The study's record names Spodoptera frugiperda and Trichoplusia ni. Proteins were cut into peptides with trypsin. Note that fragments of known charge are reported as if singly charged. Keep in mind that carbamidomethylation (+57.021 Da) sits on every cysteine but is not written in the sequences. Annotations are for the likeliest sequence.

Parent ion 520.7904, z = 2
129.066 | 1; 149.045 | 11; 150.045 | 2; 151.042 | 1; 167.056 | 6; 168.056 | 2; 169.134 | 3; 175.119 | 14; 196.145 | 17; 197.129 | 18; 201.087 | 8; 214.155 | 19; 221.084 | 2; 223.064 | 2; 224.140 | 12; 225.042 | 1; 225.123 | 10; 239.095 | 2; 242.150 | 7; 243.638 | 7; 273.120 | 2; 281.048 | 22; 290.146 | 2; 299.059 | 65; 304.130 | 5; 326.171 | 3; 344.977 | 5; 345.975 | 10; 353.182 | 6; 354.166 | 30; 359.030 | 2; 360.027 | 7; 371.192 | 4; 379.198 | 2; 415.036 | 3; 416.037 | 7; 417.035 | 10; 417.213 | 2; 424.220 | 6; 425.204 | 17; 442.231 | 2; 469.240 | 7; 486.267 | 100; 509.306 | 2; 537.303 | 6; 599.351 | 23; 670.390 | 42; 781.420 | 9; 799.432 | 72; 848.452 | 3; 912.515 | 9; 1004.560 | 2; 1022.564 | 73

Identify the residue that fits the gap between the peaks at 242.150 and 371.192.
Gap: 129.042 | Match: glutamate (E) | Residue mass: 129.043

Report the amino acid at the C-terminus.
It is arginine (R).

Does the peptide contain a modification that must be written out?
No modifications to list.

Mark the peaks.
* 169.13 = internal PV-CO
* 175.12 = y1
* 197.13 = internal PV
* 201.09 = internal EA
* 214.16 = a2
* 224.14 = b2-H2O
* 225.12 = b2-NH3
* 242.15 = b2
* 243.64 = y4²⁺
* 273.12 = y2-NH3
* 290.15 = y2
* 353.18 = b3-H2O
* 354.17 = b3-NH3
* 371.19 = b3
* 424.22 = b4-H2O
* 425.20 = b4-NH3
* 442.23 = b4
* 469.24 = y4-NH3
* 486.27 = y4
* 537.30 = b5-H2O
* 599.35 = y5
* 670.39 = y6
* 781.42 = y7-H2O
* 799.43 = y7
* 848.45 = b8-H2O
* 912.52 = y8

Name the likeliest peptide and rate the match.
QLEALPVDR
P(correct): 0.99
Not ruled out: none

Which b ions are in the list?
b2, b3 and b4.

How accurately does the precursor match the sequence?
The error is 0.0 ppm, given a calculated m/z of 520.7904.

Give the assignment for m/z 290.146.
m/z 290.146 is identified as y2, representing the last 2 residues (DR), charge 1+.

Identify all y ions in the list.
y1, y2, y4, y5, y6, y7 and y8.